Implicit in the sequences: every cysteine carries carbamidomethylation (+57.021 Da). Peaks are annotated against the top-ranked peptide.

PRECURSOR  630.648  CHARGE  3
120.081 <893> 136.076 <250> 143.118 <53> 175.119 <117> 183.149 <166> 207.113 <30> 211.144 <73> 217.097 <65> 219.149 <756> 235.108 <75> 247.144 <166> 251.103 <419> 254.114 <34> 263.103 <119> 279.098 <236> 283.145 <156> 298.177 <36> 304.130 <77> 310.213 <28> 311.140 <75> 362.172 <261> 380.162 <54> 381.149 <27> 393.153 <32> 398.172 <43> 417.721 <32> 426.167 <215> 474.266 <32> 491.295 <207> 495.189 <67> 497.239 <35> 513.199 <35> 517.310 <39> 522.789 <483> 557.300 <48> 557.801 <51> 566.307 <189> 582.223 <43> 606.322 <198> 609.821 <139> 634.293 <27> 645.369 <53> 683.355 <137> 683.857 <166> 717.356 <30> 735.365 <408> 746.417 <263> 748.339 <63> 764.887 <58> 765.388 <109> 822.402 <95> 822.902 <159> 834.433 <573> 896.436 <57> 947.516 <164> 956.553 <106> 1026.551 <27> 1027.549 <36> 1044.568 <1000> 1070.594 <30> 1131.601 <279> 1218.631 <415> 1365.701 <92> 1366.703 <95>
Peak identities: 175.12 is y1 +R | 491.30 is y4 +STK | 606.32 is y5 +D | 735.37 is y6 +E | 834.43 is y7 +V | 417.72 is y7^2+ | 947.52 is y8 +I | 474.27 is y8^2+ | 1044.57 is y9 +P | 522.79 is y9^2+ | 1131.60 is y10 +S | 566.31 is y10^2+ | 1218.63 is y11 +S | 609.82 is y11^2+ | 1365.70 is y12 +F | 683.36 is y12^2+ | 764.89 is y13^2+ +Y | 822.40 is y14^2+ +D | 247.14 is b2 +VF | 362.17 is b3 +D | 717.36 is y6-H2O | 1026.55 is y9-H2O | 1027.55 is y9-NH3 | 557.30 is y10-H2O^2+ | 219.15 is a2 | 183.15 is PI-CO internal | 207.11 is FS-CO internal | 211.14 is PI internal | 217.10 is FS-H2O internal | 235.11 is FS internal | 251.10 is DY-CO internal | 263.10 is FD internal | 279.10 is DY internal | 283.15 is YF-CO internal | 298.18 is SPI internal | 310.21 is PIV internal | 311.14 is YF internal | 380.16 is YFS-H2O internal | 398.17 is YFS internal | 426.17 is FDY internal | 513.20 is DYFS internal | 120.08 is F immonium | 136.08 is Y immonium | 557.80 is y10-H2O^2+ M+1 | 683.86 is y12^2+ M+1 | 822.90 is y14^2+ M+1 | 1366.70 is y12 M+1
Peptide call: VFDYFSSPIVEDSTKR
Estimated probability: 99%
Modifications: none; Elemental formula: C86H128N20O28; Intensity explained: 89%; Bond coverage: 12 of 15; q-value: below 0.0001; Measured neutral mass: 1888.922 Da; Residues the ladder does not order: V1-F2, S13-K15

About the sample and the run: Sample: Lathyrus oleraceus. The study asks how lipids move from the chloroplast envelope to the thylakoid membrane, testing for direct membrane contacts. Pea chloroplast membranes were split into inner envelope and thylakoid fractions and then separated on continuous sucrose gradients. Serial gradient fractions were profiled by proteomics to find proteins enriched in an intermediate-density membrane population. Digested with trypsin. Spectra from Orbitrap Eclipse.